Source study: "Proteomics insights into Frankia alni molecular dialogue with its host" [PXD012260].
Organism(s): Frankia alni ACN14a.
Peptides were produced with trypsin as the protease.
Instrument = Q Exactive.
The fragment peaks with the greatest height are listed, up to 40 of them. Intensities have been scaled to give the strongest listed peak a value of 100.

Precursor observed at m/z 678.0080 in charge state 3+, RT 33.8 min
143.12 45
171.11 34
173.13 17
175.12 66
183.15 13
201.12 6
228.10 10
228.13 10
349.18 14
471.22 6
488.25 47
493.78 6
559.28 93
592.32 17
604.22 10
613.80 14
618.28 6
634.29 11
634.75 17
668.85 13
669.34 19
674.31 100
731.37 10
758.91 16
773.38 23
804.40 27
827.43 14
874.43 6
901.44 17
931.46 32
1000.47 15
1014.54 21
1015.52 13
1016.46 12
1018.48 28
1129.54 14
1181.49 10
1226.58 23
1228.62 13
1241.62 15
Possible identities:
- AVVQGHPDPLSGTVDAPTDR: 0.99
Modifications: none
Chemical formula: C86H138N26O31
Precursor mass error: +0.0 ppm
Share of listed intensity explained: 70%
Cleavages seen: 11 of 19
Source protein: Pseudouridine synthase (rluD, Q0RNM8)
Protein positions: 190-209
Species: Frankia alni
Labelled peaks: 175.12 -> y_1 | 488.25 -> y_4 | 559.28 -> y_5 | 674.31 -> y_6 | 773.38 -> y_7 | 874.43 -> y_8 | 931.46 -> y_9 | 1018.48 -> y_10 | 1228.62 -> y_12 | 171.11 -> b_2 | 592.32 -> b_6 | 804.40 -> b_8 | 1014.54 -> b_10 | 471.22 -> y_4-NH3 | 1000.47 -> y_10-H2O | 1241.62 -> b_13-H2O | 143.12 -> a_2 | 173.13 -> LS-CO internal | 201.12 -> LS internal | 228.13 -> VQ internal